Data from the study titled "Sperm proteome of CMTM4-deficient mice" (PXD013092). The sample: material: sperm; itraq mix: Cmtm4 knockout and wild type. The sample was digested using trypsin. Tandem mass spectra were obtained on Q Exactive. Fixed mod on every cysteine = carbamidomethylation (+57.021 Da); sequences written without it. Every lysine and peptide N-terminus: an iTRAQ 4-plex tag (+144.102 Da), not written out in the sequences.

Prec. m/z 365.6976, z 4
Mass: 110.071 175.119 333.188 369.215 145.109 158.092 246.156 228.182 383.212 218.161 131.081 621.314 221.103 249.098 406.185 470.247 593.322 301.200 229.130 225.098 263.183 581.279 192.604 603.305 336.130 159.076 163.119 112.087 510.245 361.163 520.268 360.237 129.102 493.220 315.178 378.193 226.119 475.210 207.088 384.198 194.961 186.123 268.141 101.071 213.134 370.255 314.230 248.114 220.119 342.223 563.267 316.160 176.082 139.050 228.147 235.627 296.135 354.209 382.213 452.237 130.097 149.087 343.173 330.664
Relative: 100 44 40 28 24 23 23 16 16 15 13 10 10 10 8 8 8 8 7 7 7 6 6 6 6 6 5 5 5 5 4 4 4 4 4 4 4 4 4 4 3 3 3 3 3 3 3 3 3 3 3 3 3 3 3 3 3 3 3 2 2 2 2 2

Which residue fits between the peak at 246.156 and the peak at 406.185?
Difference 160.029, in line with cysteine (C) with carbamidomethylation (residue mass 160.031).

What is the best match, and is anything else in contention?
TCSKPQHSAR (99%)

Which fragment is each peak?
y1 +R: 175.119
y3 +SA: 333.188
y4 +H: 470.247
y4 2+: 235.627
b1 +T: 246.156
b2 +C: 406.185
b3 +S: 493.220
b4 2+ +K: 383.212
y1-NH3: 158.092
y2-H2O: 228.147
y2-NH3: 229.130
y3-H2O: 315.178
y3-NH3: 316.160
y4-H2O: 452.237
y5-NH3: 581.279
b3-H2O: 475.210
a1: 218.161
a2: 378.193
internal SA-CO: 131.081
internal SA: 159.076
internal HS-H2O: 207.088
internal HS: 225.098
internal PQ: 226.119
internal HSA: 296.135
internal SK-H2O: 342.223
internal SK: 360.237
internal KP: 370.255
internal CSK: 520.268
immonium Q: 101.071
immonium H: 110.071
immonium R-NH3: 112.087
tag ion: 145.109

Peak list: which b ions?
b1, b2, b3 and b4.

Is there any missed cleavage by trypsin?
No, none.

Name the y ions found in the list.
y1, y3 and y4.